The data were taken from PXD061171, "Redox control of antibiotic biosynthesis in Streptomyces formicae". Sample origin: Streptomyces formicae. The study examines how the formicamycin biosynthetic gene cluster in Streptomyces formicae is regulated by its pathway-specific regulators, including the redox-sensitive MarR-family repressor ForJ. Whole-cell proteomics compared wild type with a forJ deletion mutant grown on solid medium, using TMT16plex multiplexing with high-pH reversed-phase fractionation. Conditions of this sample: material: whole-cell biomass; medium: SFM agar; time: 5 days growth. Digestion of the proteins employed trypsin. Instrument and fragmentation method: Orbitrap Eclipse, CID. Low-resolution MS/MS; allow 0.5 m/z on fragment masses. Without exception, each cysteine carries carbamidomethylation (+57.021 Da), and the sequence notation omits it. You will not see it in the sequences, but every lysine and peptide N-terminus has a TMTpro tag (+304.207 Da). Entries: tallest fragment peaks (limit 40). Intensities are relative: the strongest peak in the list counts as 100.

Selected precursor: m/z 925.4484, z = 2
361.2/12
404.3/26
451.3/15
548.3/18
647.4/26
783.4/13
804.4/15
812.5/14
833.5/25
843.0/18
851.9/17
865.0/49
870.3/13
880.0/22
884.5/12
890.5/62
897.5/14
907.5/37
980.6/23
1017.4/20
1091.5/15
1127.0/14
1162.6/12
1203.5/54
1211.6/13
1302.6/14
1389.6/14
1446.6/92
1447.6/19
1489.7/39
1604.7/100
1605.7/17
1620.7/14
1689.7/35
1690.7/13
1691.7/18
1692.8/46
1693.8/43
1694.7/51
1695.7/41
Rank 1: VGSVWFCAYDDAR [very high, 99%]
Molecular formula: C77[13C]7H121N19[15N]2O24S
Mass error: +1.8 ppm
Share of listed intensity explained: 47%
From protein: Knr4/Smi1-like domain-containing protein (KY5_3320c, A0A291Q9U5)
Species: Streptomyces formicae
Peak identities: 1604.7 (b11), 1446.6 (y12), 1203.5 (y9), 1489.7 (b10), 404.3 (b1), 647.4 (b4), 833.5 (b5), 980.6 (b6), 1017.4 (y8), 1447.6 (y12 iso1), 548.3 (b3), 1605.7 (b11 iso1), 1302.6 (y10), 1389.6 (y11), 1211.6 (b8), 870.3 (y7), 361.2 (y3)